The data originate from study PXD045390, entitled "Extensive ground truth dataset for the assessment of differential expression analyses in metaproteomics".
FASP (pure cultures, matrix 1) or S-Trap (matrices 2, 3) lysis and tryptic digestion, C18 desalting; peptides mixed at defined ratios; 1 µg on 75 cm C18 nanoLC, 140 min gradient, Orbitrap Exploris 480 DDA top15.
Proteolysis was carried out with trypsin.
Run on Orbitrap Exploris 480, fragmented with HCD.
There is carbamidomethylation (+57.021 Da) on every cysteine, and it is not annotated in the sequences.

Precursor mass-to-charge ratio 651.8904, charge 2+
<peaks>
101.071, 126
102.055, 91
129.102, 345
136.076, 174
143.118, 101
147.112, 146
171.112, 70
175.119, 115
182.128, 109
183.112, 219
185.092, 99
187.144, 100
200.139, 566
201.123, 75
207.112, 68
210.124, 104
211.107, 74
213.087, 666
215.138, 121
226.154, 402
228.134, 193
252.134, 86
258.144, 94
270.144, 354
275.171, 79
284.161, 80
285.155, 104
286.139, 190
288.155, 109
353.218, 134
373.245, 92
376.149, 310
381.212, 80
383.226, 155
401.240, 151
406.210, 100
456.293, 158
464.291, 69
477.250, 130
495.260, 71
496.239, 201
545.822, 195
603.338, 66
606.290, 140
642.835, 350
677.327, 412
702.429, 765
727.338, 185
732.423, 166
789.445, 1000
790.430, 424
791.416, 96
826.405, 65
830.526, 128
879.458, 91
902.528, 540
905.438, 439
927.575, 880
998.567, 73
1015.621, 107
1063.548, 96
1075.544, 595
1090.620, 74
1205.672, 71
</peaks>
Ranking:
  VSTLIGGSLTNLK | fairly confident, 90%
Mods: none
Elemental formula: C57H103N15O19
Precursor mass error: +8.3 ppm
Measured neutral mass: 1301.766 Da
Fragment matches: 129.102 = y1-H2O; 147.112 = y1; 270.144 = b3-H2O; 288.155 = b3; 373.245 = a4; 383.226 = b4-H2O; 401.240 = b4; 732.423 = y7; 789.445 = y8; 902.528 = y9; 1015.621 = y10
Further peaks fit a co-eluting peptide: QVGLDIAEAMQK [z=2] - 228.134 = b2; 275.171 = y2; 285.155 = b3; 406.210 = y3; 477.250 = y4; 606.290 = y5; 677.327 = y6; 905.438 = y8; 1075.544 = y10